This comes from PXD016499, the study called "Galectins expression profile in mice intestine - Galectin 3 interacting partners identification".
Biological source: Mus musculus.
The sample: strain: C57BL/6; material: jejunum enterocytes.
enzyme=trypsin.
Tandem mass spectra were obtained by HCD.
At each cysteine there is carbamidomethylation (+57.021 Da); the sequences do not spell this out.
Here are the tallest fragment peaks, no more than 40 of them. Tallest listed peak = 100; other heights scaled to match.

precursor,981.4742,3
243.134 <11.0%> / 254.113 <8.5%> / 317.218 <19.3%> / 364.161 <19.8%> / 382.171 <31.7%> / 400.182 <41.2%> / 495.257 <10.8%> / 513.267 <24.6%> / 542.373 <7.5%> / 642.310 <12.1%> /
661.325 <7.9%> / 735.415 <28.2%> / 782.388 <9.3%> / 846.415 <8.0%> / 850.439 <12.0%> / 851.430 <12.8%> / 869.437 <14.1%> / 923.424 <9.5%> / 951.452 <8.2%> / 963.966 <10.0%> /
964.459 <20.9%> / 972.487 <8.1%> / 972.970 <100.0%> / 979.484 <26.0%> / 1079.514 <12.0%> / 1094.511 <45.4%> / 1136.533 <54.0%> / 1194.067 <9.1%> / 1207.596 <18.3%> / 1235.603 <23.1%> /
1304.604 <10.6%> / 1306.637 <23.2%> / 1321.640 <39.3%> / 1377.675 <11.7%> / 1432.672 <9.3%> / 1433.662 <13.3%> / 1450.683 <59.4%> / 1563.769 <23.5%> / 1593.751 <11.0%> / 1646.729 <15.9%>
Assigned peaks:
m/z 1194.067: y20 2+
m/z 243.134: b2
m/z 1306.637: y22-NH3 2+
Call: LEAELGNM[+15.9949]QGLVEDFKNKYEDEINK, 60%; else other, 40%
Observed mass: 2941.401 Da